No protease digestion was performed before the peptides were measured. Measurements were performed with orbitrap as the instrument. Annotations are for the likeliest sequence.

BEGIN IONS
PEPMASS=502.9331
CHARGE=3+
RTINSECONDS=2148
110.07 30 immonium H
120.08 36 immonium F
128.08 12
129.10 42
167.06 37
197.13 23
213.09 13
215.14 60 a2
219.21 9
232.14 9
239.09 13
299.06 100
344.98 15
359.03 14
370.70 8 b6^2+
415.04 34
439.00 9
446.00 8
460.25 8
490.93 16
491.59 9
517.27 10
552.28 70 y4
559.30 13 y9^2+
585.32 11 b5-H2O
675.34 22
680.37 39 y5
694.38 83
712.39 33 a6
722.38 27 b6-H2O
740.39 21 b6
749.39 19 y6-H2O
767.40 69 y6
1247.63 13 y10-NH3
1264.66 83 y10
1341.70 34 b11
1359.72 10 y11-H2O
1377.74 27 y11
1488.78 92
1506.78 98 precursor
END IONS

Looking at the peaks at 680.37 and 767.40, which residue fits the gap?
The residue mass of serine (S) is 87.03, which matches the gap of 87.03.

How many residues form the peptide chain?
12 amino acid residues.

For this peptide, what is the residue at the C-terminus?
Phenylalanine [F].

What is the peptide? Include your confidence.
ELFRGHSKTREF
Confidence: 0.99
Runners-up: n/a